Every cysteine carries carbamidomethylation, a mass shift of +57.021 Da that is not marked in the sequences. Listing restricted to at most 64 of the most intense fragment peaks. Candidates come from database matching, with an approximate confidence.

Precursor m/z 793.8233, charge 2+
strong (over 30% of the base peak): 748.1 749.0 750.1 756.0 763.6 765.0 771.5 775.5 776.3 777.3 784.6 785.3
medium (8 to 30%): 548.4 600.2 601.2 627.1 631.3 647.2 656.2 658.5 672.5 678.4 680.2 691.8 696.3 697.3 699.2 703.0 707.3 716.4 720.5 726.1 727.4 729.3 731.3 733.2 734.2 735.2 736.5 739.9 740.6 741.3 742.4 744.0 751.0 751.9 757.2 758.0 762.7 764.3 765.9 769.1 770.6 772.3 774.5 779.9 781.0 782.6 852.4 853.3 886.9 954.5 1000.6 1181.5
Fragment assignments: 784.6: p-H2O 2+ | 771.5: y6 | 741.3: b7-H2O | 1000.6: y9 | 656.2: y5 | 1181.5: b11
Proposed sequence: HGTCMATGDSYVCK, probability 90%
Modified residues: only the fixed ones | Molecular formula: C63H99N19O23S3 | Calculated monoisotopic mass: 1585.6323 Da | Precursor error: -0.2 ppm | Intensity explained: 10% | Bond coverage: 4 of 13 | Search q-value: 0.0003 | Organism: Mus musculus | Observed mass: 1585.632 Da | Order not fixed by the main ion series: H1-M5, A6-G8, S10-Y11, V12-K14

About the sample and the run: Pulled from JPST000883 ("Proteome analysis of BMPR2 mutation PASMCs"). The sample derives from Mus musculus. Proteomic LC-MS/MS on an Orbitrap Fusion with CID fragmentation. Recorded for this sample: material: pulmonary artery smooth muscle cells; genotype: BMPR2 mutant, PERK conditional knockout; treatment: hypoxia. Enzymatic digestion was performed using trypsin. Instrument = Orbitrap Fusion ETD. MS2 resolution: low (0.5 m/z tolerance).